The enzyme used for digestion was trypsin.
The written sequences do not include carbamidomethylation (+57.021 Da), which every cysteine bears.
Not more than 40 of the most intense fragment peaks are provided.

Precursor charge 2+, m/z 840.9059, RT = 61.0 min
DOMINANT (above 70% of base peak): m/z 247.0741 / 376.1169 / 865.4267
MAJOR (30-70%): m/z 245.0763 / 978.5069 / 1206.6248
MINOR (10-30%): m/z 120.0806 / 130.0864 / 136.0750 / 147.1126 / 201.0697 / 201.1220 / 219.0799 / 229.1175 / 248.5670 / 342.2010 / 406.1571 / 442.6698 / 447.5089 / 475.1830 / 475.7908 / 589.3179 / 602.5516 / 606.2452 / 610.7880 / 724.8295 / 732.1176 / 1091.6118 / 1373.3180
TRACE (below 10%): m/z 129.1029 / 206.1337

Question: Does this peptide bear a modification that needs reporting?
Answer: No.

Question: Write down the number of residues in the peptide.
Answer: Its length is 14 residues.

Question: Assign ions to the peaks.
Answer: 376.1169: b3, 865.4267: y7, 247.0741: b2, 1206.6248: y10, 978.5069: y8, 245.0763: internal-DE, 120.0806: imm F, 589.3179: y5, 475.1830: b4, 147.1126: y1, 219.0799: a2, 130.0864: y1-NH3, 229.1175: internal-EV, 342.2010: internal-DLI, 406.1571: internal-FEE, 201.1220: internal-EV-CO, 129.1029: y1-H2O

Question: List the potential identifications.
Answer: MDEVDLIFEEEAIK
Est. probability: 99%